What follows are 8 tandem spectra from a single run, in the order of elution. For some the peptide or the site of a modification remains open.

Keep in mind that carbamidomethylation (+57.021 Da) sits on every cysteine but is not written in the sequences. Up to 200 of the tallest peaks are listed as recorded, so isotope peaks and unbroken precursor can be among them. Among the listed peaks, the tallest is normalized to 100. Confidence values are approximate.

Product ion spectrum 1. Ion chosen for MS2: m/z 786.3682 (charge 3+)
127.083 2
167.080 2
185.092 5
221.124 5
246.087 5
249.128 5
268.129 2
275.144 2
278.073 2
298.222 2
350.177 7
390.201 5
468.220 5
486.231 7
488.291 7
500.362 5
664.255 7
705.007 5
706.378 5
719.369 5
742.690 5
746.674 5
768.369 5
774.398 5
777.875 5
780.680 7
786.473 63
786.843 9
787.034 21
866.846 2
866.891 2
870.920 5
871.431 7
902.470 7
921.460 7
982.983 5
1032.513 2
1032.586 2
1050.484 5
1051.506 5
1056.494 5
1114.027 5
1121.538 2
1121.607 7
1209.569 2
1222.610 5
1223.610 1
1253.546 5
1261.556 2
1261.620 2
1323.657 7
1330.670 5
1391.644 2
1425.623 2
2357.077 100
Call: MNFSHGSHEYHQSVIDNARK, probable
Modifications: none | Error: +2.6 ppm | Share of listed intensity explained: 11% | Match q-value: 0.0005 | Measured neutral mass: 2356.083 Da
Assignments:
y4	488.291
y11	1330.670
y15(2+)	870.920
y17(2+)	982.983
y18(2+)	1056.494
b2	246.087
b11(2+)	664.255
prec-17(3+)	780.680

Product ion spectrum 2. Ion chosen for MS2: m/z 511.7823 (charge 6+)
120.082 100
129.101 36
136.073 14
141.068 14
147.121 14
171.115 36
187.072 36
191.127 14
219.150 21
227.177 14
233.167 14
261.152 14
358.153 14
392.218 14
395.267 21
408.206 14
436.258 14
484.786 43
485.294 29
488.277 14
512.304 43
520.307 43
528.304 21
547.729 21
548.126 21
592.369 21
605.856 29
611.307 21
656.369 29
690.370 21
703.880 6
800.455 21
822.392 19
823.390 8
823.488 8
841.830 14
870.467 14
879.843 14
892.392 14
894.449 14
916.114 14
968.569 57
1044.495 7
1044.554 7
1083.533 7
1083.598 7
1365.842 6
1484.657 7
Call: LLSVDQVDAAQSGHPGAPLGLAPAAHAVFKK, possible
Measured neutral mass: 3064.650 Da
Assignments:
y8(2+)	436.258
y9	968.569
y9(2+)	484.786
y10(2+)	520.307
b2	227.177
b5	528.304
b6	656.369
b8	870.467
y1-18	129.101
b4-18	395.267
imm F	120.082

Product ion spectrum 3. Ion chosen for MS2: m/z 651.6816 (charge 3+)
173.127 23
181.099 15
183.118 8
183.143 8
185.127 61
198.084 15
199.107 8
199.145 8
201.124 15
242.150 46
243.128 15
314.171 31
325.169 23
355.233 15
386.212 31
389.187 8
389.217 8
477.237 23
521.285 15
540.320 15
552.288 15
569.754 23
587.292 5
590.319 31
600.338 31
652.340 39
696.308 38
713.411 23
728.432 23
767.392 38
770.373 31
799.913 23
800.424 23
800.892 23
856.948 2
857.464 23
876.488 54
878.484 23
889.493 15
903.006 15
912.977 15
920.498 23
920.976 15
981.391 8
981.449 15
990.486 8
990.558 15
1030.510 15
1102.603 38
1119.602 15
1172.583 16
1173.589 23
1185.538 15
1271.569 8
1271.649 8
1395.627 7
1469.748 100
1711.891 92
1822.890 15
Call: IQLEPTVYNKGMLGSFR, probable
Modifications: none | Error: +2.0 ppm | Share of listed intensity explained: 27% | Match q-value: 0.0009 | Measured neutral mass: 1952.023 Da
Assignments:
y7	767.392
y10	1172.583
y11	1271.649
y13	1469.748
y14(2+)	799.913
y15	1711.891
b2	242.150
b3	355.233
y16-17	1822.890
int MLGS	389.187
Probable second peptide in the scan: ALEIYIPVQEK/2 at m/z 651.87, with b2 185.127, b3 314.171, b5 590.319, y5 600.338, y7 876.488

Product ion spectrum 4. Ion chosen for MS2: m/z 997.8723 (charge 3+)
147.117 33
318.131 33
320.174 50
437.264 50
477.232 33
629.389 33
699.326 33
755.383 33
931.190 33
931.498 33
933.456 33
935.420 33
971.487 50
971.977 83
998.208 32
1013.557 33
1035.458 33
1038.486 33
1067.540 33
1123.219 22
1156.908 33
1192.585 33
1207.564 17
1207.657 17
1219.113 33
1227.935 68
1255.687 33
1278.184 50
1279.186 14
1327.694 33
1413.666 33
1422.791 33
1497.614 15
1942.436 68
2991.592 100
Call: LSHVSTGGGASLELLEGKELPGVVAISDKQ, possible
Measured neutral mass: 2990.595 Da
Assignments:
y4	477.232
y10	1013.557
y12	1255.687
y26(2+)	1278.184
y27(2+)	1327.694
b12	1067.540
y14-18	1422.791
b3-18	320.174
prec	2991.592

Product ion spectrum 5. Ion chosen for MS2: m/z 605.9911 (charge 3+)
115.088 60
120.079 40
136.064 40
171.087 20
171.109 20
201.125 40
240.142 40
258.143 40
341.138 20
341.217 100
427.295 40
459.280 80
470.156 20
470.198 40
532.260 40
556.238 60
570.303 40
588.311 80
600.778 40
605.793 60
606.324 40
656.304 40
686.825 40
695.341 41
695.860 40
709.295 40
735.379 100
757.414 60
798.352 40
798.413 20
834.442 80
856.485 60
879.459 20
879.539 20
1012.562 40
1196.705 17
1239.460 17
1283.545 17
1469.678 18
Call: LSIIPQDSQVFEGNIR, probable
Modifications: none | Error: -0.7 ppm | Share of listed intensity explained: 34% | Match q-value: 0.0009 | Measured neutral mass: 1814.951 Da
Assignments:
y5	588.311
y6	735.379
y7	834.442
y12(2+)	695.341
b2	201.125
b4	427.295
y5-18	570.303
y12-17(2+)	686.825
int PQDSQ	556.238
imm F	120.079

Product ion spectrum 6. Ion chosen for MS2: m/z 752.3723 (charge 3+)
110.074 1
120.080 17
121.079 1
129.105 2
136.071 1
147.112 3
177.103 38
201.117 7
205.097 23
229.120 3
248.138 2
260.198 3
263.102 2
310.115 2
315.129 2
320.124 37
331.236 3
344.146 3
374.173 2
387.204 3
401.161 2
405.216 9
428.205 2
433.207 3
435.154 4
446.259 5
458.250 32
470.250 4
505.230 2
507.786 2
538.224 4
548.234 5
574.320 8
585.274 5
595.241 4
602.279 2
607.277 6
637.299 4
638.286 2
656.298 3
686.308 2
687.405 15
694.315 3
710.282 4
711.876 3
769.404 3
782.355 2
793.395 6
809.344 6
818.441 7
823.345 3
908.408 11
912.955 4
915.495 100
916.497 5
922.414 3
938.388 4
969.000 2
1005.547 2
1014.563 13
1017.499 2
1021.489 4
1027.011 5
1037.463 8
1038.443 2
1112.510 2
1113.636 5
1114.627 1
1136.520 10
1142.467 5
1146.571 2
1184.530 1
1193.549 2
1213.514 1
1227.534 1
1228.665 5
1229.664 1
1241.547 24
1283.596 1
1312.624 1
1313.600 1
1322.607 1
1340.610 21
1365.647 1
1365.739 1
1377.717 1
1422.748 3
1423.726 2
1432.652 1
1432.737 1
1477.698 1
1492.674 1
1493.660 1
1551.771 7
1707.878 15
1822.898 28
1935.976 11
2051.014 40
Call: GFDIDGVEGHDVVPMLQDAIK, confident
Modifications: none | Error: +0.5 ppm | Share of listed intensity explained: 76% | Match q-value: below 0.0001 | Measured neutral mass: 2254.095 Da
Assignments:
y1	147.112
y2	260.198
y3	331.236
y4	446.259
y5	574.320
y6	687.405
y7	818.441
y8	915.495
y8(2+)	458.250
y9	1014.563
y9(2+)	507.786
y10	1113.636
y11	1228.665
y12	1365.739
y13	1422.748
y13(2+)	711.876
y14	1551.771
y16	1707.878
y17	1822.898
y18	1935.976
y19	2051.014
b2	205.097
b3	320.124
b4	433.207
b5	548.234
b11	1142.467
b12	1241.547
b13	1340.610
y19-17(2+)	1017.499
b7-18	686.308
b10-18(2+)	505.230
b13-18	1322.607
a2	177.103
a13	1312.624
int DI	229.120
int FD	263.102
int GHD	310.115
int QDA	315.129
int DID	344.146
int PMLQD	585.274
imm H	110.074
imm F	120.080
y8 M+1	916.497
y11 M+1	1229.664

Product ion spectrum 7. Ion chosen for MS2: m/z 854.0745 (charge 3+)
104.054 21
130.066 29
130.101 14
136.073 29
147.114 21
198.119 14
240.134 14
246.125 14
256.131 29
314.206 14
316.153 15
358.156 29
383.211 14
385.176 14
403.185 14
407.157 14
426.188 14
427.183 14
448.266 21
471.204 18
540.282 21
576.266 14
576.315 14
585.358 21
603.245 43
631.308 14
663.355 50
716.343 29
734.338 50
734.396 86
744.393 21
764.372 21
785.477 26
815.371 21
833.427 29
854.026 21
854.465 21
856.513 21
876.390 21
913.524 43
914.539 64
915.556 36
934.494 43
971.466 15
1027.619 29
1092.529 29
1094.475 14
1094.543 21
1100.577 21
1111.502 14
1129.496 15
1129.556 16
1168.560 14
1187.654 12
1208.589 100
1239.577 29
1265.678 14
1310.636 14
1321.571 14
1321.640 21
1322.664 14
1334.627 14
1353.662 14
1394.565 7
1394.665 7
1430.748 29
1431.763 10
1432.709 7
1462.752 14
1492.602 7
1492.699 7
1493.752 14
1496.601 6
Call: SSVESMLVDGYALNCTVASQAMVK, probable
Modifications: only the fixed ones | Error: -0.1 ppm | Share of listed intensity explained: 43% | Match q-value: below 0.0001 | Measured neutral mass: 2559.202 Da
Assignments:
y1	147.114
y4	448.266
y5	576.315
y6	663.355
y7	734.396
y9	934.494
y10	1094.543
y11	1208.589
y12	1321.640
b4	403.185
b7	734.338
b8	833.427
b12	1239.577
b3-18	256.131
b4-18	385.176
b6-18	603.245
b7-18	716.343
b13-18	1334.627
int SVE	316.153
int DGYA	407.157
imm M	104.054
imm Y	136.073

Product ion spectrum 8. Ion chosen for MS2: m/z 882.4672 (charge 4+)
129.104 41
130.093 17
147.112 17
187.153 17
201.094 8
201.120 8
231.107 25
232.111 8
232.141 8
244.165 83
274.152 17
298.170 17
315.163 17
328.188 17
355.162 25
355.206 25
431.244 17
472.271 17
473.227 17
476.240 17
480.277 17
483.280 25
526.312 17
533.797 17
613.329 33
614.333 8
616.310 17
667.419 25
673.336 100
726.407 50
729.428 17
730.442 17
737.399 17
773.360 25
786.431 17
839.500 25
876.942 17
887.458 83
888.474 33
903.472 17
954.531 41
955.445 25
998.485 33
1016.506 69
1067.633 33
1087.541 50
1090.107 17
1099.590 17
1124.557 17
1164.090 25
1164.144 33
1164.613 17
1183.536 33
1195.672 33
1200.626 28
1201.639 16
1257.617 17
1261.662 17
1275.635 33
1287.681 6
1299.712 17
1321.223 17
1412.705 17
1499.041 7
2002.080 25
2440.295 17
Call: NKELQILDLQDNTFTAKPSAVLAETLDQWPK, probable
Modifications: none | Error: +1.2 ppm | Share of listed intensity explained: 46% | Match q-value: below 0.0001 | Measured neutral mass: 3525.840 Da
Assignments:
y1	147.112
y2	244.165
y5	673.336
y7	887.458
y8	1016.506
y9	1087.541
y10	1200.626
y11	1299.712
y18	2002.080
b5	613.329
b6	726.407
b7	839.500
b8	954.531
b10	1195.672
b22	2440.295
y8-18	998.485
b3-17	355.162
b5 M+1	614.333
y10 M+1	1201.639

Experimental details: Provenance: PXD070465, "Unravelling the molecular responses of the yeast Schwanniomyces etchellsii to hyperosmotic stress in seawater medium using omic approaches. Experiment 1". The sample: organism: Schwanniomyces etchellsii; strain: CECT 11406; material: yeast cells. The protein sample was treated with trypsin for digestion. Run on TripleTOF 6600+.